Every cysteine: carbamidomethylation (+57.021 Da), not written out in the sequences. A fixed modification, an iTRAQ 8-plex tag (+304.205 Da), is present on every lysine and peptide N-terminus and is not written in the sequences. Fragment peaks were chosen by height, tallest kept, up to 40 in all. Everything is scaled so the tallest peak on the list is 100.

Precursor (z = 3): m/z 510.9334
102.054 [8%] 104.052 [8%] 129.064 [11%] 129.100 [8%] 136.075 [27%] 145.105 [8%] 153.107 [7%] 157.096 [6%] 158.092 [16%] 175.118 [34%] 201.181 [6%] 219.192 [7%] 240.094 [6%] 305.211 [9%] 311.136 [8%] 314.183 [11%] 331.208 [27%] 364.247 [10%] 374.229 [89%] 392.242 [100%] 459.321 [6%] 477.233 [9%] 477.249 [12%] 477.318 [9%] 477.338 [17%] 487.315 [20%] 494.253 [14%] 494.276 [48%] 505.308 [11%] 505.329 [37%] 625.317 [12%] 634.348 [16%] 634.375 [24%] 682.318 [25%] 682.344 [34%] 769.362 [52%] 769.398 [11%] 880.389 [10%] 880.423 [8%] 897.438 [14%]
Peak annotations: 175.12 -> y1 +R, 331.21 -> y3 +GV, 494.28 -> y4 +Y, 625.32 -> y5 +M, 682.34 -> y6 +G, 769.36 -> y7 +S, 897.44 -> y8 +Q, 392.24 -> b1 +S, 505.33 -> b2 +I, 634.38 -> b3 +E, 158.09 -> y1-NH3, 314.18 -> y3-NH3, 477.25 -> y4-NH3, 880.39 -> y8-NH3, 487.32 -> b2-H2O, 364.25 -> a1, 477.34 -> a2, 157.10 -> int. GV, 102.05 -> imm. E, 104.05 -> imm. M, 136.08 -> imm. Y, 305.21 -> intact tag
Candidate sequences:
* SIEQSGMYGVR (confidence 0.99)
Modifications: only the fixed ones; Elemental formula: C58[13C]7H107N18[15N]O21S; Calculated monoisotopic mass: 1529.7815 Da; Precursor mass error: -2.0 ppm; Intensity explained: 68%; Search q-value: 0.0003; From protein: CEBPZ opposite strand (CEBPZOS, A0ABI7XIB9); Position in protein: 98-108; Taxon: Felis catus

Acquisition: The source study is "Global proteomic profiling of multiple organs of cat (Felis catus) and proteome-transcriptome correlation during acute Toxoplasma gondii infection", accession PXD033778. Organism of origin: Felis catus. Experimental condition: time: 7 days post-infection. Digested with trypsin. Note that the instrument was TripleTOF 5600.